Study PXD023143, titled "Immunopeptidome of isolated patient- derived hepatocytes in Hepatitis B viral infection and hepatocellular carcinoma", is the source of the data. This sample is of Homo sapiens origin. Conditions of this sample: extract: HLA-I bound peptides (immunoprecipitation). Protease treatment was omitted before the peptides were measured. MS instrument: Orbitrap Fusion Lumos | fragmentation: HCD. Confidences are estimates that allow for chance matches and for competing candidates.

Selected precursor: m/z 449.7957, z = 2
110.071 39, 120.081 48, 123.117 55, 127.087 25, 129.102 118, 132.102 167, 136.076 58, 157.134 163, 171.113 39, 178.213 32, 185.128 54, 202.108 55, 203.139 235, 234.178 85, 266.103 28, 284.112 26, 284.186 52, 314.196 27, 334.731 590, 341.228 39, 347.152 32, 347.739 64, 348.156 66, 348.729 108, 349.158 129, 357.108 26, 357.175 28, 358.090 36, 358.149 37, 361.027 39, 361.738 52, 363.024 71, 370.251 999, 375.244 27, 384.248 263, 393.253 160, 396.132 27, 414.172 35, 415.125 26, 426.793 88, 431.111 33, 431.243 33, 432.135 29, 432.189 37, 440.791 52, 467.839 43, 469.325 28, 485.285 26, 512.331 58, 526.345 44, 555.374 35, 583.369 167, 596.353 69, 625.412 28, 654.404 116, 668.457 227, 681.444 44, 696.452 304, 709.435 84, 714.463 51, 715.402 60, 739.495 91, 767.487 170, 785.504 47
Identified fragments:
* 132.102 = y1
* 157.134 = a2
* 185.128 = b2
* 203.139 = y2
* 341.228 = b3
* 348.729 = b7(2+)
* 375.244 = b8-H2O(2+)
* 384.248 = b8(2+)
* 440.791 = prec-H2O(2+)
* 469.325 = b4
* 526.345 = b5
* 555.374 = a6
* 583.369 = b6
* 668.457 = a7
* 696.452 = b7
* 714.463 = y7
* 739.495 = a8
* 767.487 = b8
Best candidate: ALRKGGLAL - 80%; alternatively LAKRQVAL - 20%
More than one peptide fits the precursor and some of the fragments.